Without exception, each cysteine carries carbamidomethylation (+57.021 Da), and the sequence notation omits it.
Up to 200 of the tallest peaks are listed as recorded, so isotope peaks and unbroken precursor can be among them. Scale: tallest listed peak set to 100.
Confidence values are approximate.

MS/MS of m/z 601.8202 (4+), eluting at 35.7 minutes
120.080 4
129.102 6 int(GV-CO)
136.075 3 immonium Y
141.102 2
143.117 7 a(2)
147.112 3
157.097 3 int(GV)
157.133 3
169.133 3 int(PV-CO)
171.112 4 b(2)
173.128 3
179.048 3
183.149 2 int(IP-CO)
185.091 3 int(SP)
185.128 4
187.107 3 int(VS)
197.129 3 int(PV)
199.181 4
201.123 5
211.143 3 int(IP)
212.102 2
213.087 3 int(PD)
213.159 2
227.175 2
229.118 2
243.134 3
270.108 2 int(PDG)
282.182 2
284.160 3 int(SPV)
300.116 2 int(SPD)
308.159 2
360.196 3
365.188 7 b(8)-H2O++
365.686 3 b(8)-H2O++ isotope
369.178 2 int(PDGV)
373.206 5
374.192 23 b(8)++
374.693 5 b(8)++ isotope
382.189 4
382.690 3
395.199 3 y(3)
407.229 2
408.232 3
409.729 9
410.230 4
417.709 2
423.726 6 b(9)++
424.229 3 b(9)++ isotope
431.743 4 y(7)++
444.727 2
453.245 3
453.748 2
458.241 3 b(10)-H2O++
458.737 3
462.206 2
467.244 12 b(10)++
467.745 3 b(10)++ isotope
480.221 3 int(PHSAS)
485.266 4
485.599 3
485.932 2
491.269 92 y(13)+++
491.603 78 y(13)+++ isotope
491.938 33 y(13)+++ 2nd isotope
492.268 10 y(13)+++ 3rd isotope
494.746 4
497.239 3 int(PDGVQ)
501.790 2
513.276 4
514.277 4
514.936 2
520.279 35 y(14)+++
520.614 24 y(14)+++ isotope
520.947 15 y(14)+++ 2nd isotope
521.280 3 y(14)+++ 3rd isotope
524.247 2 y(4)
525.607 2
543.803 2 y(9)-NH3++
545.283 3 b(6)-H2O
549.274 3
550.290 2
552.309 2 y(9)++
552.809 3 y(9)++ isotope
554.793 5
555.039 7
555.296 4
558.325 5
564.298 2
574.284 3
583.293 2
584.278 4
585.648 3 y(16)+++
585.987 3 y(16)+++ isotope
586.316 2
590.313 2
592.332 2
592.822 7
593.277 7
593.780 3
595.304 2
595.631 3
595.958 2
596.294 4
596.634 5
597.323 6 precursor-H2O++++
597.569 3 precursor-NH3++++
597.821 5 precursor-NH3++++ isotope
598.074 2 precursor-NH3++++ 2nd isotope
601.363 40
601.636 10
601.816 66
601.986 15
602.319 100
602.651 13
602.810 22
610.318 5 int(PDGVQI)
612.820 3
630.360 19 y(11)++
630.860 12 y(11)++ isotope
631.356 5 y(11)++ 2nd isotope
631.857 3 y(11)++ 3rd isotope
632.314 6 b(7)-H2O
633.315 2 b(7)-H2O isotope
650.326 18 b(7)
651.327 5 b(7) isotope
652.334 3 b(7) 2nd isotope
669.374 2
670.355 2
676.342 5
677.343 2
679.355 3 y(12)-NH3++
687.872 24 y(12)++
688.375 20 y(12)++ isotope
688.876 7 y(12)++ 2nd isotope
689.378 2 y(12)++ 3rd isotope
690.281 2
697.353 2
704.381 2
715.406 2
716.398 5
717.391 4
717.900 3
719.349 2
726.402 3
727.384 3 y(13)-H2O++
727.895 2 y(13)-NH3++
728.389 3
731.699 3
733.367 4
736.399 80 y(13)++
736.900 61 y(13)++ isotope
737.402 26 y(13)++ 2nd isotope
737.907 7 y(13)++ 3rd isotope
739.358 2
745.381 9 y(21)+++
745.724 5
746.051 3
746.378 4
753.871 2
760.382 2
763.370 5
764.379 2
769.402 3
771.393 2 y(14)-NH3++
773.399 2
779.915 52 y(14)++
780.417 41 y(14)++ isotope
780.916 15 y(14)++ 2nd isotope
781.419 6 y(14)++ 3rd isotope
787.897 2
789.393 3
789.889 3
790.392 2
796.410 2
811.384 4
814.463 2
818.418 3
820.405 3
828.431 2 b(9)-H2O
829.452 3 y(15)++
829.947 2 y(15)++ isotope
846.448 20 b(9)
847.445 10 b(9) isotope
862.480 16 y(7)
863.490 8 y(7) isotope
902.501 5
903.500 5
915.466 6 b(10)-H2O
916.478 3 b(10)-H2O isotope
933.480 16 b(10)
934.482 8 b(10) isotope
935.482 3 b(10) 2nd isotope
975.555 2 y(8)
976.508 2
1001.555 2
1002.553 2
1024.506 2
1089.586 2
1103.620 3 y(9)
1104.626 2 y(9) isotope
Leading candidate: GIPHSASPVSPDGVQIPLKEYGR
Probability correct: 0.99
Runners-up: -
Modifications: none | Molecular formula: C107H170N30O33 | Error: -1.2 ppm | Share of listed intensity explained: 63% | Observed mass: 2403.252 Da

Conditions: The fragmentation method was HCD. Material: synthetic peptides.